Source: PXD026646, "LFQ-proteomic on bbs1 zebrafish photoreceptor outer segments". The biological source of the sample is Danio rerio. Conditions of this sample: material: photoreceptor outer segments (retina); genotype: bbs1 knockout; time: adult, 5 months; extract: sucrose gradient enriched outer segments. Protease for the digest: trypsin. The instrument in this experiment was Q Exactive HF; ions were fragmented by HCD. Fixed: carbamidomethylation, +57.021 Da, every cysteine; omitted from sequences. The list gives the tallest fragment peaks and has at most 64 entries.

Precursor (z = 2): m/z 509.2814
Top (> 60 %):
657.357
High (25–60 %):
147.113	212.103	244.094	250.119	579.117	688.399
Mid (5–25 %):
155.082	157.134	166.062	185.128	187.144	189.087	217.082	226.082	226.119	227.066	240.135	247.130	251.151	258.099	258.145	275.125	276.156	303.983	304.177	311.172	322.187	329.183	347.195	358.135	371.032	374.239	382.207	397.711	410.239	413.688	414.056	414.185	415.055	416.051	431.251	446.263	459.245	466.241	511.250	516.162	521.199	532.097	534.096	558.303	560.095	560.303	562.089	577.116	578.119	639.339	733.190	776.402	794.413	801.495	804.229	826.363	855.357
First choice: TDLSNIVQK
Confidence in the match: fairly high
Precursor mass error: -1.9 ppm; Matched intensity: 12%; Bond coverage: 4 of 8; Taxon: Danio rerio; Neutral mass: 1016.548 Da; Order not fixed by the main ion series: T1-D2, S4-I6, V7-Q8
Peaks accounted for: 147.113 = y1+; 374.239 = y3+; 688.399 = y6+; 217.082 = b2+; 258.145 = y2-NH3+; 189.087 = a2+